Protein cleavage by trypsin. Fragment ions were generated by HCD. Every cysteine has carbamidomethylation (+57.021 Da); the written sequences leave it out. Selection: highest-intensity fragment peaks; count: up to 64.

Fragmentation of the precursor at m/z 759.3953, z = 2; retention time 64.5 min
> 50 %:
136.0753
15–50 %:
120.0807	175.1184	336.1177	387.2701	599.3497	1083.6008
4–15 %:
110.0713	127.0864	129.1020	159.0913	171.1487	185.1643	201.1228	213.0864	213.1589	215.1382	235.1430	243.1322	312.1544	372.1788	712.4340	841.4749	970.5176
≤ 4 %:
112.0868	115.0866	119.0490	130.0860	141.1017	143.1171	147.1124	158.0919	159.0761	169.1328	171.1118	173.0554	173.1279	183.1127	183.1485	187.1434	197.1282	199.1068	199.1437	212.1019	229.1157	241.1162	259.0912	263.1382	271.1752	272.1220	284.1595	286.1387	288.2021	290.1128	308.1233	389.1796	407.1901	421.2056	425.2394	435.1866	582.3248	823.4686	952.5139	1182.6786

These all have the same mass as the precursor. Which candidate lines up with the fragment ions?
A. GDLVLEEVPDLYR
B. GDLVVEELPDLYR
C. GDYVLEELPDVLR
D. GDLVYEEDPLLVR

Select C (GDYVLEELPDVLR).

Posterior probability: 99%
Interpreted peaks: 136.0753 = imm Y | 336.1177 = b3 | 175.1184 = y1 | 1083.6008 = y9 | 387.2701 = y3 | 599.3497 = y5 | 970.5176 = y8 | 841.4749 = y7 | 712.4340 = y6 | 235.1430 = internal YV-CO | 312.1544 = internal PDV | 213.0864 = internal PD | 185.1643 = internal VL-CO | 243.1322 = internal LE | 213.1589 = internal VL | 215.1382 = internal LE-CO | 582.3248 = y5-NH3 | 263.1382 = internal YV | 158.0919 = y1-NH3 | 435.1866 = b4 | 425.2394 = internal LPDV | 173.0554 = b2 | 288.2021 = y2 | 308.1233 = a3 | 271.1752 = y2-NH3 | 407.1901 = a4 | 952.5139 = y8-H2O | 823.4686 = y7-H2O | 112.0868 = imm R-NH3 | 259.0912 = internal EE | 1182.6786 = y10